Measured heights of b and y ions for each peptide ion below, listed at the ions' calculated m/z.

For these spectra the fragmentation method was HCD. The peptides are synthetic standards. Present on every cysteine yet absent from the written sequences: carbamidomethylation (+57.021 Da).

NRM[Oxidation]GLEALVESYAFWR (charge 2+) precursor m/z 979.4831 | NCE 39
pic 175.119 intensité 100 y1,
pic 271.151 intensité 21 b2,
pic 361.198 intensité 11 y2,
pic 742.367 intensité 11 y5,
pic 829.399 intensité 32 y6,
pic 958.442 intensité 33 y7,
pic 1057.510 intensité 22 y8,
pic 1170.594 intensité 22 y9,
pic 1241.631 intensité 32 y10,
pic 1370.674 intensité 19 y11,
pic 1540.779 intensité 17 y13

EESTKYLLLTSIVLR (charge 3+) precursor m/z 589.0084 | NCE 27
pic 175.119 intensité 4 y1,
pic 250.681 intensité 2 y4++,
pic 259.092 intensité 6 b2,
pic 288.203 intensité 7 y2,
pic 294.197 intensité 2 y5++,
pic 344.721 intensité 11 y6++,
pic 387.271 intensité 33 y3,
pic 401.263 intensité 2 y7++,
pic 426.211 intensité 3 b7++,
pic 447.172 intensité 1 b4,
pic 482.753 intensité 5 b8++,
pic 500.355 intensité 31 y4,
pic 539.295 intensité 2 b9++,
pic 575.267 intensité 1 b5,
pic 587.388 intensité 69 y5,
pic 589.819 intensité 2 b10++,
pic 659.926 intensité 2 y11++,
pic 688.435 intensité 100 y6,
pic 710.450 intensité 1 y12++,
pic 738.330 intensité 3 b6,
pic 753.966 intensité 11 y13++,
pic 801.519 intensité 31 y7,
pic 818.488 intensité 1 y14++,
pic 851.415 intensité 12 b7,
pic 914.603 intensité 6 y8,
pic 964.499 intensité 25 b8,
pic 1027.687 intensité 1 y9,
pic 1077.583 intensité 7 b9,
pic 1178.630 intensité 1 b10,
pic 1190.751 intensité 1 y10,
pic 1265.662 intensité 1 b11

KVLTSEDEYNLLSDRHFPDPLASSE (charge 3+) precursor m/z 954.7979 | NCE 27
pic 148.060 intensité 13 y1,
pic 228.171 intensité 20 b2,
pic 235.092 intensité 19 y2,
pic 322.124 intensité 8 y3,
pic 341.255 intensité 17 b3,
pic 393.162 intensité 8 y4,
pic 442.302 intensité 7 b4,
pic 529.334 intensité 3 b5,
pic 590.280 intensité 4 b10++,
pic 603.298 intensité 100 y6,
pic 628.307 intensité 7 y11++,
pic 658.377 intensité 4 b6,
pic 718.325 intensité 3 y7,
pic 729.336 intensité 3 y13++,
pic 773.404 intensité 7 b7,
pic 815.378 intensité 34 y8,
pic 842.420 intensité 5 y15++,
pic 882.444 intensité 5 b15++,
pic 902.447 intensité 8 b8,
pic 950.974 intensité 26 b16++,
pic 962.447 intensité 12 y9,
pic 980.974 intensité 4 y17++,
pic 1024.508 intensité 50 b17++,
pic 1045.495 intensité 9 y18++,
pic 1065.510 intensité 12 b9,
pic 1073.034 intensité 3 b18++,
pic 1099.505 intensité 3 y10,
pic 1103.008 intensité 5 y19++,
pic 1130.548 intensité 92 b19++,
pic 1167.530 intensité 5 y20++,
pic 1179.074 intensité 3 b20++,
pic 1179.553 intensité 8 b10,
pic 1211.046 intensité 17 y21++,
pic 1235.616 intensité 8 b21++,
pic 1255.607 intensité 5 y11,
pic 1261.570 intensité 30 y22++,
pic 1271.135 intensité 8 b22++,
pic 1292.637 intensité 3 b11,
pic 1318.112 intensité 48 y23++,
pic 1367.646 intensité 13 y24++,
pic 1457.666 intensité 3 y13

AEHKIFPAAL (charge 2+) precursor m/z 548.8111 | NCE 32
pic 132.102 intensité 98 y1,
pic 201.087 intensité 11 b2,
pic 203.139 intensité 100 y2,
pic 274.176 intensité 4 y3,
pic 338.146 intensité 40 b3,
pic 363.700 intensité 7 b6++,
pic 371.229 intensité 38 y4,
pic 412.227 intensité 19 b7++,
pic 447.745 intensité 41 b8++,
pic 466.241 intensité 32 b4,
pic 483.264 intensité 36 b9++,
pic 518.297 intensité 13 y5,
pic 579.325 intensité 42 b5,
pic 726.393 intensité 64 b6,
pic 759.476 intensité 11 y7,
pic 823.446 intensité 9 b7,
pic 894.483 intensité 26 b8,
pic 965.520 intensité 19 b9

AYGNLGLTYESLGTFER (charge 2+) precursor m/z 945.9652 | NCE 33
pic 175.119 intensité 20 y1,
pic 235.108 intensité 25 b2,
pic 292.129 intensité 10 b3,
pic 304.162 intensité 6 y2,
pic 406.172 intensité 16 b4,
pic 451.230 intensité 7 y3,
pic 519.256 intensité 14 b5,
pic 552.278 intensité 6 y4,
pic 576.278 intensité 5 b6,
pic 609.299 intensité 30 y5,
pic 689.362 intensité 3 b7,
pic 722.383 intensité 12 y6,
pic 743.383 intensité 1 y13++,
pic 790.409 intensité 2 b8,
pic 809.415 intensité 40 y7,
pic 938.458 intensité 33 y8,
pic 1101.521 intensité 55 y9,
pic 1202.569 intensité 94 y10,
pic 1315.653 intensité 30 y11,
pic 1372.674 intensité 100 y12,
pic 1485.758 intensité 18 y13,
pic 1599.801 intensité 1 y14,
pic 1656.823 intensité 8 y15